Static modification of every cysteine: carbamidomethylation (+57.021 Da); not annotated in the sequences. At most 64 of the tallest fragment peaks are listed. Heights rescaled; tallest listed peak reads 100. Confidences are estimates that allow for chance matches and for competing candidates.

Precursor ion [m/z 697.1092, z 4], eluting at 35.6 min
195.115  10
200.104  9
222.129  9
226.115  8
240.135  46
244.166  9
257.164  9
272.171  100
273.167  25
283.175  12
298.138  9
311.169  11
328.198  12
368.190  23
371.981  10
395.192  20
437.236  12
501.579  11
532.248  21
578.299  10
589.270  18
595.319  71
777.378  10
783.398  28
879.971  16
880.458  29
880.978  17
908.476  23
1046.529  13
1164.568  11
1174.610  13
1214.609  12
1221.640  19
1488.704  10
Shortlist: {"APAAQPPAEHGPPPPRPAPGPAEPPEPR": "strong, 90%"}
Modifications: none; Formula: C125H189N37O36; Precursor mass error: -0.7 ppm; Intensity explained: 64%; Observed mass: 2784.408 Da; Residues the ladder does not order: A1-A3, Q5-H10, P12-R16, P17-A18, P19-E23, P24-E26, P27-R28
Explained peaks: AQ internal at 200.104, b3 at 240.135, y2 at 272.171, a4 at 283.175, PAE internal at 298.138, b4 at 311.169, PAAQ internal at 368.190, PPAE internal at 395.192, PPAEH internal at 532.248, y5-NH3 at 578.299, PPAEHG internal at 589.270, y5 at 595.319, y7-H2O at 777.378, y17^2 at 879.971, y18^2 at 908.476, y10 at 1046.529, y12 at 1214.609

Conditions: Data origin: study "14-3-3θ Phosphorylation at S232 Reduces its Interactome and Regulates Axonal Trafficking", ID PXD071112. Sample: Mus musculus. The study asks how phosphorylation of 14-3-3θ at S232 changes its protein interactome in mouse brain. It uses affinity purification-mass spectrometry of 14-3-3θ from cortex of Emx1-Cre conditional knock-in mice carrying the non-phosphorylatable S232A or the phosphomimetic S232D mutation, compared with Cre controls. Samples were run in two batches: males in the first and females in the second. Sample conditions: material: cerebral cortex; genotype: 14-3-3θ S232A knock-in; sex: female; time: 3 months of age; extract: anti-14-3-3θ immunoprecipitation. The proteins underwent trypsin digestion. Mass spectrometer: LTQ Orbitrap Velos. Fragmentation method: HCD.